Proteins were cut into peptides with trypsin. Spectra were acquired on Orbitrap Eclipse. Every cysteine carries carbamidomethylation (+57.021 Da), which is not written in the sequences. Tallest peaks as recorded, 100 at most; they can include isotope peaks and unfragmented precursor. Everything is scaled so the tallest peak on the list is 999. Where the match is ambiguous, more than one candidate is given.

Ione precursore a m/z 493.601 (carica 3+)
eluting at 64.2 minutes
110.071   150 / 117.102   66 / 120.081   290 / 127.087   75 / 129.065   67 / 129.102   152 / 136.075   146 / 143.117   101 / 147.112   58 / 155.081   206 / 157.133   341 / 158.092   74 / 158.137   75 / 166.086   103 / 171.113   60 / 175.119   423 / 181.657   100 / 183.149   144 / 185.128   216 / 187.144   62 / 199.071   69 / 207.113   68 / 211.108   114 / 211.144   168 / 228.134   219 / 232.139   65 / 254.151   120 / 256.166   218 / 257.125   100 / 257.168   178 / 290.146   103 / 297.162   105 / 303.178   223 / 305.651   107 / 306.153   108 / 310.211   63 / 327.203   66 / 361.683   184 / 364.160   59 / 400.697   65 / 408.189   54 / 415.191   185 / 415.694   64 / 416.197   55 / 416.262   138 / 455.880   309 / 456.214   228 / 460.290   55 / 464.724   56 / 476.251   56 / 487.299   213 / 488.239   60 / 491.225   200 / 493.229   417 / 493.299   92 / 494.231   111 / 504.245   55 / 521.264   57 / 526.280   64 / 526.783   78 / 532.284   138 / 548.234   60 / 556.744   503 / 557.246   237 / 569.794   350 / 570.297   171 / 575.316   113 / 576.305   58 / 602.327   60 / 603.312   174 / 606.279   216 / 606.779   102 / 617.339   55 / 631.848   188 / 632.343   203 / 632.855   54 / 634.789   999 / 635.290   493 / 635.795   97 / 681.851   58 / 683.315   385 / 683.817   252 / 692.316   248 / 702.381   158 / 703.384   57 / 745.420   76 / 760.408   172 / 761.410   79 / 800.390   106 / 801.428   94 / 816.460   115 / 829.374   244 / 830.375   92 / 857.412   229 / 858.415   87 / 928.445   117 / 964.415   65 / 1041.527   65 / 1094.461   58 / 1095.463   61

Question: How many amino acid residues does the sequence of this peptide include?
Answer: Residue count: 14.

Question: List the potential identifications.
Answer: VQLPLVHCGGAATR
Conf.: 0.99
Next best: none found

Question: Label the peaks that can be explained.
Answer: imm H = 110.071; y1-NH3 = 158.092; y1 = 175.119; b2-NH3 = 211.108; b2 = 228.134; GGAA internal = 257.125; PLV internal = 310.211; y8²⁺ = 415.191; y8²⁺ iso1 = 415.694; y8²⁺ iso2 = 416.197; y9²⁺ = 464.724; y10²⁺ = 521.264; y6 = 532.284; y11²⁺ = 569.794; y11²⁺ iso1 = 570.297; b12²⁺ = 602.327; y13-NH3²⁺ = 681.851; y7 = 692.316; y8 = 829.374; y8 iso1 = 830.375; y9 = 928.445; y10 = 1041.527

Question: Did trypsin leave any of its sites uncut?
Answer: There are none.

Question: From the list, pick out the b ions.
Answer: b2 and b12.

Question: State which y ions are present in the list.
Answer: y1, y6, y7, y8, y9, y10 and y11.